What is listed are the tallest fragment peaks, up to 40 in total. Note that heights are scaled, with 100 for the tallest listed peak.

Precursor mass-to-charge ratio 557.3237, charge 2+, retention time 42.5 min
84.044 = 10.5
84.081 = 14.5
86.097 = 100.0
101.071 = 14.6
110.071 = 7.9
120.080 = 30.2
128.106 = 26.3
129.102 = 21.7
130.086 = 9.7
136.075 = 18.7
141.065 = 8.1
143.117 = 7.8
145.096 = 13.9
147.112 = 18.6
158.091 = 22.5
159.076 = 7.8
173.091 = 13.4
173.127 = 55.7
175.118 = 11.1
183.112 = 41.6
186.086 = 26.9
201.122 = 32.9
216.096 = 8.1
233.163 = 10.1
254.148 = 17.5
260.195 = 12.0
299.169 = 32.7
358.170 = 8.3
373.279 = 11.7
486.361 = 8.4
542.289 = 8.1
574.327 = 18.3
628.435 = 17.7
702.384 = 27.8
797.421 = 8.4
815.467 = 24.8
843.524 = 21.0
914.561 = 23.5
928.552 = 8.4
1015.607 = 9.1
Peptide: NALLQSAAGRL [90%]
Calculated mass: 1112.6302 Da; Precursor mass error: +2.4 ppm; Share of listed intensity explained: 37%; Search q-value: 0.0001; Species: Phaeodactylum tricornutum; Observed mass: 1112.633 Da
Interpreted peaks:
84.044 = 10.5 (Q-NH3 immonium)
84.081 = 14.5 (unassigned)
86.097 = 100.0 (L/I immonium)
101.071 = 14.6 (Q immonium)
110.071 = 7.9 (unassigned)
120.080 = 30.2 (unassigned)
128.106 = 26.3 (unassigned)
129.102 = 21.7 (unassigned)
130.086 = 9.7 (unassigned)
136.075 = 18.7 (unassigned)
141.065 = 8.1 (unassigned)
143.117 = 7.8 (unassigned)
145.096 = 13.9 (unassigned)
147.112 = 18.6 (unassigned)
158.091 = 22.5 (a(2))
159.076 = 7.8 (unassigned)
173.091 = 13.4 (unassigned)
173.127 = 55.7 (unassigned)
175.118 = 11.1 (unassigned)
183.112 = 41.6 (unassigned)
186.086 = 26.9 (b(2))
201.122 = 32.9 (unassigned)
216.096 = 8.1 (unassigned)
233.163 = 10.1 (unassigned)
254.148 = 17.5 (unassigned)
260.195 = 12.0 (unassigned)
299.169 = 32.7 (b(3))
358.170 = 8.3 (internal QSAA)
373.279 = 11.7 (unassigned)
486.361 = 8.4 (unassigned)
542.289 = 8.1 (unassigned)
574.327 = 18.3 (y(6))
628.435 = 17.7 (unassigned)
702.384 = 27.8 (y(7))
797.421 = 8.4 (unassigned)
815.467 = 24.8 (y(8))
843.524 = 21.0 (unassigned)
914.561 = 23.5 (unassigned)
928.552 = 8.4 (y(9))
1015.607 = 9.1 (unassigned)
Likely also present: VTASQAALLLK, 2+, precursor 557.85. Ions: y(1) 147.112, b(2) 201.122, y(2) 260.195, y(3) 373.279, y(4) 486.361, y(6) 628.435, y(8) 843.524, y(9) 914.561, y(10) 1015.607

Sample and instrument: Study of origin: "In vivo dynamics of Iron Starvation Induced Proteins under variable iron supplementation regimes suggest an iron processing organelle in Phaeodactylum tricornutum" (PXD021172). Organism: Phaeodactylum tricornutum. The sample: material: cells. The proteins were cleaved with trypsin. Measured on Q Exactive Plus.